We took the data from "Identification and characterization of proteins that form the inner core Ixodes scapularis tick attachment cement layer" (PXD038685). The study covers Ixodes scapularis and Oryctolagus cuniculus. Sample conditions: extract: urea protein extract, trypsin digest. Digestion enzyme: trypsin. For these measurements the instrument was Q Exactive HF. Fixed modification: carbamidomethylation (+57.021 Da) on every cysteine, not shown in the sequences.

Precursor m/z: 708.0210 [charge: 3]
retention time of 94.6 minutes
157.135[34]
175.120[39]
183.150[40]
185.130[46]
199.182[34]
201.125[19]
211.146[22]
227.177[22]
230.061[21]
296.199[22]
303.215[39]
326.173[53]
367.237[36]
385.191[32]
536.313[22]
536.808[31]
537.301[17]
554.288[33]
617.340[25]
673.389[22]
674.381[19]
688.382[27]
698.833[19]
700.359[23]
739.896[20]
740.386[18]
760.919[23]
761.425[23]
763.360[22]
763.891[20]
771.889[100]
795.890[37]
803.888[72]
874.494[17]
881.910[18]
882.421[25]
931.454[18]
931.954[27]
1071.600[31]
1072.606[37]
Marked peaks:
303.215  y2 +RK
803.888  y14^2
185.130  b2 +IA
385.191  b4-H2O
157.135  a2
ID: IAMSIPIDIDAGM[Oxidation]NM[Oxidation]VDRK
Posterior probability: 55%
Also possible: none in contention
Measured neutral mass: 2121.041 Da